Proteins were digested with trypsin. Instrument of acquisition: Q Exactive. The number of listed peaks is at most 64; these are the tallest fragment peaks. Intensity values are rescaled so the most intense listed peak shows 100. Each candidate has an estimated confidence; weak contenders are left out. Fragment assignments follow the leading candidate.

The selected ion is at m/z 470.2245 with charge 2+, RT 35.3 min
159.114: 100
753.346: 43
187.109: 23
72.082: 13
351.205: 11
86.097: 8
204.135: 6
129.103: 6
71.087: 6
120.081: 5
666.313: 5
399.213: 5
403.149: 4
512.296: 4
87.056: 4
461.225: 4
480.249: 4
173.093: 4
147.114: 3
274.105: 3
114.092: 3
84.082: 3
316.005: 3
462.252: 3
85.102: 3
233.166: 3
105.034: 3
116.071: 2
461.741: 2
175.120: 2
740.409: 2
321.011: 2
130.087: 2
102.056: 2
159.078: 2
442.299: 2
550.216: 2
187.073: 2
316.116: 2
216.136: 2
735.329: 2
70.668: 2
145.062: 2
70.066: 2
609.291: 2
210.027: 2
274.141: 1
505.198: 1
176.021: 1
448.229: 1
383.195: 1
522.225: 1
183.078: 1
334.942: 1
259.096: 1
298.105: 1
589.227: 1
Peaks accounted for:
- 147.114: y1+
- 204.135: y2+
- 351.205: y3+
- 480.249: y4+
- 609.291: y5+
- 666.313: y6+
- 753.346: y7+
- 187.109: b2+
- 274.141: b3+
- 129.103: y1-H2O+
- 130.087: y1-NH3+
- 735.329: y7-H2O+
- 159.114: a2+
- 461.225: prec-H2O++
- 145.062: int SG
- 159.078: int GE-CO
- 187.073: int GE
- 259.096: int EE
- 274.105: int SGE
- 298.105: int GEE-H2O
- 316.116: int GEE
- 403.149: int SGEE
- 72.082: imm V
- 84.082: imm K-NH3
- 102.056: imm E
- 120.081: imm F
Suggested sequence: SVSGEEFGK
ID confidence: 99%
Mods: none | Theoretical neutral mass: 938.4345 Da | Mass error: -0.1 ppm | Backbone bonds with an ion: 7 of 8 | Observed mass: 938.434 Da